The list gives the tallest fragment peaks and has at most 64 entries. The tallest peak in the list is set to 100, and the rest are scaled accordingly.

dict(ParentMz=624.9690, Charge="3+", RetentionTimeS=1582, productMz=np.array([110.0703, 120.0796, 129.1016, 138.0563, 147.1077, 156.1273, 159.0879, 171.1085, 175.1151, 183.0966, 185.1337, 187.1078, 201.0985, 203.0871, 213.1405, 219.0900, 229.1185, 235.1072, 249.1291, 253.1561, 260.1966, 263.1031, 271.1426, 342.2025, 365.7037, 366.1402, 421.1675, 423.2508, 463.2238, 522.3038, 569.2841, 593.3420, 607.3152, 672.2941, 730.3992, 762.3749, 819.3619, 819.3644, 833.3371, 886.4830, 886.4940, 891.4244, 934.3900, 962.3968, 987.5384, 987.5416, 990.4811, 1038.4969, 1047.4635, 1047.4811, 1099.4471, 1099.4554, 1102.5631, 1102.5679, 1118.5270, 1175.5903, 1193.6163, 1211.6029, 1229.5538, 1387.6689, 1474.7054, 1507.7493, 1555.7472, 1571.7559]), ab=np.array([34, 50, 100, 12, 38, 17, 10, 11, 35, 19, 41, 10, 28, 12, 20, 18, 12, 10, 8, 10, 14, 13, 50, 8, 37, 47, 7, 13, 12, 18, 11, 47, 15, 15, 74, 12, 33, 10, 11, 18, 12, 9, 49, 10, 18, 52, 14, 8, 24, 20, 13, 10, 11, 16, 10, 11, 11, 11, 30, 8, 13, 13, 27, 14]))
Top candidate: AMVPSGASTGIHEALEM(ox)R
Assignment confidence: long shot, 35%
Also possible: none
Fragment ions: 1387.6689 is y13, 1474.7054 is y14, 1571.7559 is y15, 203.0871 is b2, 1507.7493 is y15-CH4SO, 110.0703 is H immonium

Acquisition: The peptides result from digestion with trypsin.